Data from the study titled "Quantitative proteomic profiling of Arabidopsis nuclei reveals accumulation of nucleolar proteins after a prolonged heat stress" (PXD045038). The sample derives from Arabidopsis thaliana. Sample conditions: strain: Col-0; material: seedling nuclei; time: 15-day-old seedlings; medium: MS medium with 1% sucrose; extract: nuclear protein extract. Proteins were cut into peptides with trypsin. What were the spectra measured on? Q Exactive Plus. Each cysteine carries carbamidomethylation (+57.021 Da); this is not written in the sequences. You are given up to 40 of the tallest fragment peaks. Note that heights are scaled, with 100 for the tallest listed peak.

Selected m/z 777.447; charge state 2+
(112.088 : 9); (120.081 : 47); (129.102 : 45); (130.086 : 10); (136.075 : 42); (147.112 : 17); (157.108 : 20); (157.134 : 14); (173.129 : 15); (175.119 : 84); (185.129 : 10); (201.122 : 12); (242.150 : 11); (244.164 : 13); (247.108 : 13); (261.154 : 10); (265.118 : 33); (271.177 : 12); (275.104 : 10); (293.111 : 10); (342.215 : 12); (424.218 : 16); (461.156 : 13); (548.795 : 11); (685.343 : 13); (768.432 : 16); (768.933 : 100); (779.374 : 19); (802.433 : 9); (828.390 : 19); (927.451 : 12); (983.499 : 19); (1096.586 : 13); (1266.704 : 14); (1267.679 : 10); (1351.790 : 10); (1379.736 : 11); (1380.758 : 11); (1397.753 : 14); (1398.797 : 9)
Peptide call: RSSLYYVNLVAIR (strong)
Modified residues: none; Elemental formula: C71H116N20O19; Calculated monoisotopic mass: 1552.8726 Da; Bond coverage: 4 of 12; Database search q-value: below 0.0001; Order not shown by the fragments: R1-N8, V10-A11
Peak labels:
(112.088 : 9) [imm. R-NH3]; (120.081 : 47) [unassigned]; (129.102 : 45) [unassigned]; (130.086 : 10) [unassigned]; (136.075 : 42) [imm. Y]; (147.112 : 17) [unassigned]; (157.108 : 20) [y1-H2O]; (157.134 : 14) [internal-AI-CO]; (173.129 : 15) [internal-SL-CO]; (175.119 : 84) [y1]; (185.129 : 10) [internal-AI]; (201.122 : 12) [internal-SL]; (242.150 : 11) [unassigned]; (244.164 : 13) [unassigned]; (247.108 : 13) [unassigned]; (261.154 : 10) [unassigned]; (265.118 : 33) [unassigned]; (271.177 : 12) [y2-NH3]; (275.104 : 10) [unassigned]; (293.111 : 10) [unassigned]; (342.215 : 12) [y3-NH3]; (424.218 : 16) [unassigned]; (461.156 : 13) [unassigned]; (548.795 : 11) [b9++]; (685.343 : 13) [unassigned]; (768.432 : 16) [parent-H2O++]; (768.933 : 100) [parent-NH3++]; (779.374 : 19) [unassigned]; (802.433 : 9) [unassigned]; (828.390 : 19) [unassigned]; (927.451 : 12) [unassigned]; (983.499 : 19) [b8]; (1096.586 : 13) [b9]; (1266.704 : 14) [b11]; (1267.679 : 10) [unassigned]; (1351.790 : 10) [unassigned]; (1379.736 : 11) [unassigned]; (1380.758 : 11) [y12-NH3]; (1397.753 : 14) [unassigned]; (1398.797 : 9) [unassigned]